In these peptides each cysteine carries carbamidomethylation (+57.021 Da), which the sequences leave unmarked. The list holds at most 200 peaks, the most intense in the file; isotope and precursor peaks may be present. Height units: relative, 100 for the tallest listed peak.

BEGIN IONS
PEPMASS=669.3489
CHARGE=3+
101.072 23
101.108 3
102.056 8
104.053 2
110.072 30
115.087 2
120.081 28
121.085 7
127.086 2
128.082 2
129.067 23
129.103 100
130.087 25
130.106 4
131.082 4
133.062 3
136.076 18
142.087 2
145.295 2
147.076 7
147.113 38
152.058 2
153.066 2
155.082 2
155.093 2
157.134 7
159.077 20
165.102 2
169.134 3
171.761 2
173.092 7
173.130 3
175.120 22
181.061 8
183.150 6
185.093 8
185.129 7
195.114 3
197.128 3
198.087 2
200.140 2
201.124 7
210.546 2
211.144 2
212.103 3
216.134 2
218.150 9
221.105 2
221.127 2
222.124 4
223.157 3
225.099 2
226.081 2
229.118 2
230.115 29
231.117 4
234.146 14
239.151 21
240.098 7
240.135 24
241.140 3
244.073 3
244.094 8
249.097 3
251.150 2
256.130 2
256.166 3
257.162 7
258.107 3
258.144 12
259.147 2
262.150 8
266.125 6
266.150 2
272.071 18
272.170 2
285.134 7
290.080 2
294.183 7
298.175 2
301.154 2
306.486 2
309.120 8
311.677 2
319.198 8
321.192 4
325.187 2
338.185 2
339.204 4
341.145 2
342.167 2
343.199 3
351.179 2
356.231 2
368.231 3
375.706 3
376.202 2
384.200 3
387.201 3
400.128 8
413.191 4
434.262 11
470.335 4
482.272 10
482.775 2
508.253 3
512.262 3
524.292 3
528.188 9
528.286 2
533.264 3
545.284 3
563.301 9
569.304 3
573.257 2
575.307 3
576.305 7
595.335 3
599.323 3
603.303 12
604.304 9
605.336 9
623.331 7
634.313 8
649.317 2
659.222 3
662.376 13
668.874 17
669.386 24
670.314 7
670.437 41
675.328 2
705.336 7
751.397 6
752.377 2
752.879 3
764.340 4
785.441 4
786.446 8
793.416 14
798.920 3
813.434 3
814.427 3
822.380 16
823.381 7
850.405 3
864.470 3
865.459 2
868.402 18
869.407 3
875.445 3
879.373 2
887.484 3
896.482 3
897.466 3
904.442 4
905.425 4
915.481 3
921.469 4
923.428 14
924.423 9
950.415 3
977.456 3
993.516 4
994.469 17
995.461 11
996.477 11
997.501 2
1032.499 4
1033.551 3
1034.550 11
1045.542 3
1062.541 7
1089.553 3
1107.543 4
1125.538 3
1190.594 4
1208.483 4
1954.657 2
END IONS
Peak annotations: 101.072 is a1 | 101.108 is imm K | 102.056 is imm E | 110.072 is imm H | 120.081 is b2-H2O++ | 129.103 is y1-H2O | 130.087 is y1-NH3 | 130.106 is y1-H2O M+1 | 136.076 is imm Y | 147.113 is y1 | 200.140 is y2-H2O | 201.124 is y2-NH3 | 218.150 is y2 | 239.151 is b2-H2O | 240.135 is b2-NH3 | 241.140 is b2-NH3 M+1 | 257.162 is b2 | 311.677 is b5-H2O++ | 319.198 is y3 | 339.204 is b3-NH3 | 356.231 is b3 | 375.706 is b6-H2O++ | 376.202 is b6-NH3++ | 413.191 is int(FHQ) | 508.253 is int(HQLE) | 512.262 is int(VFHQ) | 576.305 is y5 | 623.331 is b5-NH3 | 675.328 is y11-NH3++ | 705.336 is y6 | 751.397 is b6-NH3 | 752.377 is y12++ | 752.879 is y12++ M+1 | 850.405 is y7-H2O | 864.470 is b7-NH3 | 868.402 is y7 | 869.407 is y7 M+1 | 875.445 is y14++ | 921.469 is b15-H2O++ | 993.516 is b8-NH3 | 1107.543 is y9-H2O | 1125.538 is y9
Candidates, best first:
1. QKVFHQLEKYEQETAK (probable)
Mods: none; Calculated mass: 2005.0269 Da; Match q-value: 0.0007; Protein: Eukaryotic translation initiation factor 3 subunit E (int-6, Q7S519)

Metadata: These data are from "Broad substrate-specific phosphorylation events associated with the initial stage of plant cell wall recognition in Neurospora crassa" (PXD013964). In terms of species, the sample is from Neurospora crassa. The proteins underwent trypsin digestion. The data come from Q Exactive.